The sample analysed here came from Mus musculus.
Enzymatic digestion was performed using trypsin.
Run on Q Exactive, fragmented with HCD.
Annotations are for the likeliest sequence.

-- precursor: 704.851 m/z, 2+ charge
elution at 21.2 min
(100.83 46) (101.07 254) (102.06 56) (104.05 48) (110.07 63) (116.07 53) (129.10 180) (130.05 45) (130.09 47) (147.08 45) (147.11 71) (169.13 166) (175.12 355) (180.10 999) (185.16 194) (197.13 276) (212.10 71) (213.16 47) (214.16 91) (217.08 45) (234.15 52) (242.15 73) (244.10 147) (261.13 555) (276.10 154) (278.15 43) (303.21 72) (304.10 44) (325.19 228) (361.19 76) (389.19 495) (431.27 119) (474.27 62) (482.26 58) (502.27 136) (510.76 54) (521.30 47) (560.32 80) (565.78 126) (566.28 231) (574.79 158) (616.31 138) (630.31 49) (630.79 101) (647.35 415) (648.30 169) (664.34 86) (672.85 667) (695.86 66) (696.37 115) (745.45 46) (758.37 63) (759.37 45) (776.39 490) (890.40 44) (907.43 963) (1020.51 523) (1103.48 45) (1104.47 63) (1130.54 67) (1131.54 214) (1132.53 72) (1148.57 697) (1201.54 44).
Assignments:
101.07,immonium Q
102.06,immonium E
104.05,immonium M
175.12,y1
197.13,b2-CH4SO
214.16,int. QL-CO
217.08,int. ES
242.15,int. QL
261.13,b2
276.10,int. M[Oxidation]Q
303.21,y2
325.19,b3-CH4SO
361.19,a3
389.19,b3
431.27,y3
474.27,a4
502.27,b4
510.76,y8 2+
560.32,y4
565.78,y9-H2O 2+
566.28,y9-NH3 2+
574.79,y9 2+
616.31,y10-CH4SO 2+
647.35,y5
648.30,y10 2+
672.85,prec-CH4SO 2+
758.37,y6-H2O
759.37,y6-NH3
776.39,y6
890.40,y7-NH3
907.43,y7
1020.51,y8
1131.54,y9-NH3
1148.57,y9
Ranking:
1. LM[Oxidation]QLMESEQKR (prob. 99%)
Intensity explained: 72%
Backbone bonds with an ion: 10 of 10
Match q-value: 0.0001
Protein match: Kinectin (Ktn1, Q61595)
Location: 553-563
Organism: Mus musculus